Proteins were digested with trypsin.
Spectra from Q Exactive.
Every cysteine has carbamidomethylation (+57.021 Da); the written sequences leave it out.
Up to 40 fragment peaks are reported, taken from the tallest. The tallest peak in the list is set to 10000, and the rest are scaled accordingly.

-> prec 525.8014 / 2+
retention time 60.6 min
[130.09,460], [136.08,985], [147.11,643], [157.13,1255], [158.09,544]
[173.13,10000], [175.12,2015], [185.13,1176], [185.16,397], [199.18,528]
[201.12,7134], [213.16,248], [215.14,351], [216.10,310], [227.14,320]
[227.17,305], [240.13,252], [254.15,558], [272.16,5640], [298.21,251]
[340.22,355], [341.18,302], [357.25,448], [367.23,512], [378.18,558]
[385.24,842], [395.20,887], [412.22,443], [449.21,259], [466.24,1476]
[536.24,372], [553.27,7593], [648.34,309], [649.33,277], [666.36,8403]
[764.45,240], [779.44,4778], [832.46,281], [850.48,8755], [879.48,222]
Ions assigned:
  175.12 y1
  395.20 y3
  466.24 y4
  553.27 y5
  666.36 y6
  779.44 y7
  850.48 y8
  201.12 b2
  272.16 b3
  385.24 b4
  158.09 y1-NH3
  378.18 y3-NH3
  449.21 y4-NH3
  536.24 y5-NH3
  648.34 y6-H2O
  649.33 y6-NH3
  832.46 y8-H2O
  254.15 b3-H2O
  367.23 b4-H2O
  173.13 a2
  357.25 a4
  157.13 int. LA-CO
  185.13 int. LA
  199.18 int. LL-CO
  216.10 int. SAG
  227.17 int. LL
  298.21 int. LAL
  136.08 Y immonium
Putative IDs:
#1 SLALLSAGYR	0.99
PTMs: none
Calculated mass: 1049.5869 Da
Mass error: +1.2 ppm
Share of listed intensity explained: 94%
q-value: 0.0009
Precursor neutral mass: 1049.588 Da
Stretches of unproven order: S1-L2, G8-Y9